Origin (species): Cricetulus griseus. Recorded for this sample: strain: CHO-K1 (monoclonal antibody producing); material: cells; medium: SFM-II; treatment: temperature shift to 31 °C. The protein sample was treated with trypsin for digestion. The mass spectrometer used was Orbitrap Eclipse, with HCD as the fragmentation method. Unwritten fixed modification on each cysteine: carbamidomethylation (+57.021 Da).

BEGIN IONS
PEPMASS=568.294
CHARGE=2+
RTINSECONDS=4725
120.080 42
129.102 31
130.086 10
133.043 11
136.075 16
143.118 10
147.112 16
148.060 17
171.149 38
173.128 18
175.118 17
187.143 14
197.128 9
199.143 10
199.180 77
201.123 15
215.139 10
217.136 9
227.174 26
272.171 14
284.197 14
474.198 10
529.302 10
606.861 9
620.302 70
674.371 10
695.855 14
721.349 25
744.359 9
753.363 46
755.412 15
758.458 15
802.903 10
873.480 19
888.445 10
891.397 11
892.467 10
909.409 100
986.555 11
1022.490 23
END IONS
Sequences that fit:
#1 ILGMTPGFGDK [0.99]
Modifications: none
Molecular formula: C51H82N12O15S
Share of listed intensity explained: 53%
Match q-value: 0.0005
Organism: Cricetulus griseus
Observed mass: 1134.573 Da
Termini: one end was not made by the enzyme
What each peak is:
m/z 120.08: immonium F
m/z 129.10: y_1-H2O
m/z 130.09: y_1-NH3
m/z 147.11: y_1
m/z 199.18: a_2
m/z 227.17: b_2
m/z 284.20: b_3
m/z 474.20: int. PGFGD
m/z 620.30: y_6
m/z 721.35: y_7
m/z 891.40: y_9-H2O
m/z 909.41: y_9
m/z 1022.49: y_10